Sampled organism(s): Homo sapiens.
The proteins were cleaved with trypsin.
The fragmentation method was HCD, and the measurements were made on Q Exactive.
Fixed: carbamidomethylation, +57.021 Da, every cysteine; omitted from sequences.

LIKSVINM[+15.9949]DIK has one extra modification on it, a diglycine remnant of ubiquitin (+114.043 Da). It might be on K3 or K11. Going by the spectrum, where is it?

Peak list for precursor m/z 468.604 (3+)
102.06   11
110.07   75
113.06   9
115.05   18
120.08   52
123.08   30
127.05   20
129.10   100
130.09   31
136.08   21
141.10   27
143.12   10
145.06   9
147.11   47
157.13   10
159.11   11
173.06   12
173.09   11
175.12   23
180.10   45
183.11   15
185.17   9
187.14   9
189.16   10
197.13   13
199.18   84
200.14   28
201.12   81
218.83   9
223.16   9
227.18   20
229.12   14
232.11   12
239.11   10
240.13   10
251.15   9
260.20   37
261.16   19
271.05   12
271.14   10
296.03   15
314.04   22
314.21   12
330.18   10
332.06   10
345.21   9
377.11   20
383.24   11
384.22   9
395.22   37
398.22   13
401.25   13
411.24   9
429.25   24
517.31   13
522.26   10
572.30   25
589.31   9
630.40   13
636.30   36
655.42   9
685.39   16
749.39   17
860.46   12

Checked against y1 at 147.11, y2 at 260.20 and y6 at 749.39: K3 fits, no fit for K11. The modification resides on K3; written in full, LIK[+114.0429]SVINM[+15.9949]DIK.

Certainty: 99%
Ion assignments:
- 129.10: y1-H2O
- 130.09: y1-NH3
- 147.11: y1
- 199.18: a2
- 227.18: b2
- 260.20: y2
- 377.11: internal-NM[+15.9949]D
- 411.24: internal-K[+114.0429]SV-H2O
- 429.25: internal-K[+114.0429]SV
- 522.26: y4
- 572.30: y5-CH4SO
- 589.31: y9^2
- 636.30: y5
- 655.42: b5
- 685.39: y6-CH4SO
- 749.39: y6